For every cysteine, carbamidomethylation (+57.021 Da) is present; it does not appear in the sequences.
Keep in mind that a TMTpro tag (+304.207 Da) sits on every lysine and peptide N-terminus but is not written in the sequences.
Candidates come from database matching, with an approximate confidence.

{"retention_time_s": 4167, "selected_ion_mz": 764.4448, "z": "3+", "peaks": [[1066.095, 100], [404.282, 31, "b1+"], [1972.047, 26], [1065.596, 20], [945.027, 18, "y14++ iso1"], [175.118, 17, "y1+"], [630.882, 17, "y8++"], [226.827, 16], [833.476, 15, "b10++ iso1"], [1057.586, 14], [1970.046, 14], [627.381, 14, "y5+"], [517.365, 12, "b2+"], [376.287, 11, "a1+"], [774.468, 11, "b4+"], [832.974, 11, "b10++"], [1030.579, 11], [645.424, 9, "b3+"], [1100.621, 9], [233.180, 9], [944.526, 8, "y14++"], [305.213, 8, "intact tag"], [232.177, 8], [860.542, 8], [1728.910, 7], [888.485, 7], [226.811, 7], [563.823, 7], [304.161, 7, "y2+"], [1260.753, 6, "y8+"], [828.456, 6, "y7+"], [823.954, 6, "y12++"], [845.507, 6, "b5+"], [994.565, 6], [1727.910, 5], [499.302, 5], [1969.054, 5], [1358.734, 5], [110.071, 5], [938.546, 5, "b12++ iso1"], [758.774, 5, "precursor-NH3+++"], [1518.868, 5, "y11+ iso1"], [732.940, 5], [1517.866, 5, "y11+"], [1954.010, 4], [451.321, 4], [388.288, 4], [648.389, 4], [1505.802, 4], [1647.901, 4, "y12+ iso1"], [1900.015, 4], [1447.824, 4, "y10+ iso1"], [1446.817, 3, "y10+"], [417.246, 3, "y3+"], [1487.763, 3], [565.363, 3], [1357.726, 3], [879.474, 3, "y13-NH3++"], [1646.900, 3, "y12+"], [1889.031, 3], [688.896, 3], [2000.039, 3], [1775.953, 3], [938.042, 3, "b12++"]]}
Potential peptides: {"VLQEAADKSNPLIER": "99%"}
Mods: only the fixed ones
Error: -0.7 ppm
Intensity explained: 43%
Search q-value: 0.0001
Neutral mass: 2290.313 Da
Order taken from the database: A6-D7, S9-N10, P11-L12

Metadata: The protein sample was treated with trypsin for digestion. Measured on Orbitrap Fusion Lumos.